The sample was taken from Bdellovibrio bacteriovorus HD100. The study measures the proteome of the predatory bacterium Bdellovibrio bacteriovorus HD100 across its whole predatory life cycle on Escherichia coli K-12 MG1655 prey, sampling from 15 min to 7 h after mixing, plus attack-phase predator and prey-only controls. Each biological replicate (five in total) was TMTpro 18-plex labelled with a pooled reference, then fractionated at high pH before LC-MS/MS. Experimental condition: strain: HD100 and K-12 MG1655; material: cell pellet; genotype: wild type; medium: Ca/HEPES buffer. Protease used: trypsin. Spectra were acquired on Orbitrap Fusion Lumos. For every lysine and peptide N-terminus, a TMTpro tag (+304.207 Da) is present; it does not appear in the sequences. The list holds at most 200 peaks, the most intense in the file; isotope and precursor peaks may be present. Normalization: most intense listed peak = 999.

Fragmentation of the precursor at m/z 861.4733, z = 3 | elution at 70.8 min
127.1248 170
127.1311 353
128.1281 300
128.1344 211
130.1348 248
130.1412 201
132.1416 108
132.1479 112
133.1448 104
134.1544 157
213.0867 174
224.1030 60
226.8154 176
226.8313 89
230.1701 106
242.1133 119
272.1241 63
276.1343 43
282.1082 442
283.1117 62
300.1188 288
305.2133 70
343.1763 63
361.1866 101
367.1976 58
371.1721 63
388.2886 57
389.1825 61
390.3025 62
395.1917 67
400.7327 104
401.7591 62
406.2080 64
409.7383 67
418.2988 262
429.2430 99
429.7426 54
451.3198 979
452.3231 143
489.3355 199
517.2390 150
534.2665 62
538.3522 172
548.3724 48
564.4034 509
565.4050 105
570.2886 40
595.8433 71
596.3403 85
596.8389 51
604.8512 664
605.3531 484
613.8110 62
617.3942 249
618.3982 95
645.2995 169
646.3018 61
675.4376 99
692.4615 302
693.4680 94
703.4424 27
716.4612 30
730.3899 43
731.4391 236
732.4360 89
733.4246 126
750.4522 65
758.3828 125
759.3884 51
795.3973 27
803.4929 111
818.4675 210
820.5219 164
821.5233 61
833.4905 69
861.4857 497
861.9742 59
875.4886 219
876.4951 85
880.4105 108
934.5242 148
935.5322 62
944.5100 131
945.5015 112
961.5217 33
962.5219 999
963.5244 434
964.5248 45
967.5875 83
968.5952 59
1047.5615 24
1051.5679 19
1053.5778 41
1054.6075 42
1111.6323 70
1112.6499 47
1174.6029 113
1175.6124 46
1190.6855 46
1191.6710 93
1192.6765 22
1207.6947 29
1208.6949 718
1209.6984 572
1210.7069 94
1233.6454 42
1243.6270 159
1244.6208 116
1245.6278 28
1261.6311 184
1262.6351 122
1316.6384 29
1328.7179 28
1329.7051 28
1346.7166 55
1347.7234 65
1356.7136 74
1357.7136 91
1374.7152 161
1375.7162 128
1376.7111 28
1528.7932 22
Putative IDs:
- LAQNSGSPDSIPGSFQQIK 0.99
PTMs: only the fixed ones | Elemental formula: C101[13C]14H186N26[15N]4O36 | Error: -0.6 ppm | Bonds covered: 17 of 18 | Observed mass: 2581.398 Da | Order not fixed by the main ion series: P8-D9
Matched peaks:
ion	m/z
y1	451.3198
y2	564.4034
y3	692.4615
y4	820.5219
y5	967.5875
y7	1111.6323
y8	1208.6949
y8++	604.8512
b1	418.2988
b2	489.3355
b3	617.3942
b4	731.4391
b5	818.4675
b6	875.4886
b7	962.5219
b9	1174.6029
b10	1261.6311
b11	1374.7152
b13	1528.7932
y3-NH3	675.4376
y4-NH3	803.4929
y8-H2O	1190.6855
y8-NH3	1191.6710
y8-H2O++	595.8433
y8-NH3++	596.3403
b7-H2O	944.5100
b7-NH3	945.5015
b10-H2O	1243.6270
b11-H2O	1356.7136
a1	390.3025
a4	703.4424
a7	934.5242
a10	1233.6454
a11	1346.7166
internal PD	213.0867
internal GSP-H2O	224.1030
internal GSP	242.1133
internal FQ	276.1343
internal SPD-H2O	282.1082
internal SPD	300.1188
internal PGSF	389.1825
internal PGSFQ	517.2390
internal PGSFQQ	645.2995
whole tag	305.2133
reporter ion	127.1248
reporter ion	127.1311
reporter ion	128.1281
reporter ion	128.1344
reporter ion	130.1348
reporter ion	130.1412
reporter ion	132.1416
reporter ion	132.1479
reporter ion	133.1448
reporter ion	134.1544
internal SPD-H2O isotope	283.1117
y1 isotope	452.3231
y2 isotope	565.4050
y8-NH3++ isotope	596.8389
y8++ isotope	605.3531
b3 isotope	618.3982
internal PGSFQQ isotope	646.3018
y3 isotope	693.4680
b4 isotope	732.4360
y4 isotope	821.5233
b6 isotope	876.4951
a7 isotope	935.5322
b7 isotope	963.5244
b7 2nd isotope	964.5248
y5 isotope	968.5952
b9 isotope	1175.6124
y8-NH3 isotope	1192.6765
y8 isotope	1209.6984
y8 2nd isotope	1210.7069
b10-H2O isotope	1244.6208
b10-H2O 2nd isotope	1245.6278
b10 isotope	1262.6351
a11 isotope	1347.7234
b11-H2O isotope	1357.7136
b11 isotope	1375.7162
b11 2nd isotope	1376.7111